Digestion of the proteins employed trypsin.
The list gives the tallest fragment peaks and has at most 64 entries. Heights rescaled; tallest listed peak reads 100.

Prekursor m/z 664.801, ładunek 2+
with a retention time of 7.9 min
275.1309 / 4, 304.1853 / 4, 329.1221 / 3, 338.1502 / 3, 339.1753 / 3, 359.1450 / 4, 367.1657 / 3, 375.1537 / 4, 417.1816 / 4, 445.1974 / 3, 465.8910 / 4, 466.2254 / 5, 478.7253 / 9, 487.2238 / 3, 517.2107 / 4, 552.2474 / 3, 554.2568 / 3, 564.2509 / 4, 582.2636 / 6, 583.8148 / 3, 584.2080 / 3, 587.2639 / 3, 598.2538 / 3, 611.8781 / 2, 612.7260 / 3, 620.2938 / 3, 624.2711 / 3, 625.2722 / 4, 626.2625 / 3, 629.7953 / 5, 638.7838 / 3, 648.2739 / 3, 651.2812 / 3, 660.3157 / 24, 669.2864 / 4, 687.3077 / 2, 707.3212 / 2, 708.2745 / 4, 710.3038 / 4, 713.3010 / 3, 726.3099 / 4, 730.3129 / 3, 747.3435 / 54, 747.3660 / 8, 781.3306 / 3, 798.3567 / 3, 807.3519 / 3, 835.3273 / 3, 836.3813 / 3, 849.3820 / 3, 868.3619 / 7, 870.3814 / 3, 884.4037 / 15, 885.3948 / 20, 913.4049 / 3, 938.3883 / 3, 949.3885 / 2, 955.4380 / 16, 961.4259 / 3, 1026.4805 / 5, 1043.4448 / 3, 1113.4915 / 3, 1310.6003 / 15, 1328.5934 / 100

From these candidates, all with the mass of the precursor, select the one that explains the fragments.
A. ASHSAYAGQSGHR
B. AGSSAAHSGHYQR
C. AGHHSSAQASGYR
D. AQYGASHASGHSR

B. Matched ions (b and y): 0 for A, 9 for B, 1 for C and 0 for D.

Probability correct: 0.99
Explained peaks: b6 (445.20); b7-H2O (564.25); b7 (582.26); b8-H2O (651.28); y5 (660.32); b8 (669.29); b9 (726.31); y6-NH3 (730.31); y6 (747.34); y7 (884.40); y8 (955.44); y9 (1026.48); y10 (1113.49); precursor (1328.59)